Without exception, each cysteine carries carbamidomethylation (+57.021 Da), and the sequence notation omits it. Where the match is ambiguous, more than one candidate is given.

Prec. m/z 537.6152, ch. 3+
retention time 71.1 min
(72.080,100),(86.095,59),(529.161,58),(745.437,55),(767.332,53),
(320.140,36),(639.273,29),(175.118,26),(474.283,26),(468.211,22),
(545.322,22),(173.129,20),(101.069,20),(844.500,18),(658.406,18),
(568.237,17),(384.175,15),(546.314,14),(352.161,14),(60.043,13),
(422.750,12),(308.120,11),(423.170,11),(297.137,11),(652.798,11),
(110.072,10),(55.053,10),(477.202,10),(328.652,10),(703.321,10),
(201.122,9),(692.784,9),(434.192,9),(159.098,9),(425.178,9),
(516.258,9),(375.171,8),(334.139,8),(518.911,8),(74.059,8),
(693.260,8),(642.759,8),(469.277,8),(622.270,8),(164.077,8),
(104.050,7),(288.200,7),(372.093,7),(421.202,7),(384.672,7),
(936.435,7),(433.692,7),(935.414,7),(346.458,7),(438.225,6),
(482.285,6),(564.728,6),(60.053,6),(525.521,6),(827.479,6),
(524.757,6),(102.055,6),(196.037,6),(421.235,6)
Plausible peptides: {"HDVSEAQVSLAWIR": "99%"}
Precursor error: +1.6 ppm | Share of listed intensity explained: 64% | Bonds covered: 10 of 13 | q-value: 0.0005 | Residues the ladder does not order: H1-V3, S4-E5
Matched peaks:
mz,ion
175.118,y1 +R
288.200,y2 +I
474.283,y3 +W
545.322,y4 +A
658.406,y5 +L
745.437,y6 +S
844.500,y7 +V
422.750,y7^2
352.161,b3 +HDV
568.237,b5 +SE
639.273,b6 +A
320.140,b6^2
767.332,b7 +Q
384.175,b7^2
827.479,y7-NH3
375.171,b7-H2O^2
935.414,b9-H2O
468.211,b9-H2O^2
524.757,b10-H2O^2
173.129,internal-SL-CO
201.122,internal-SL
60.043,imm. S
72.080,imm. V
86.095,imm. L/I
101.069,imm. Q
102.055,imm. E
110.072,imm. H

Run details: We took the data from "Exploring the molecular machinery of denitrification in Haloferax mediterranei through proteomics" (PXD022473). Biological source: Haloferax mediterranei ATCC 33500. Recorded for this sample: strain: R-4 (ATCC 33500); material: membrane fraction (detergent micelles); genotype: wild type; treatment: anaerobic with 50 mM nitrate (denitrifying); time: 6 days anaerobic incubation; medium: 20% salt water with 0.5% yeast extract; extract: Triton X-100 solubilised membrane proteins; method: reversed-phase peptide LC, positive ESI QTOF, Auto MS/MS. Digested with trypsin. Fragmented using CID.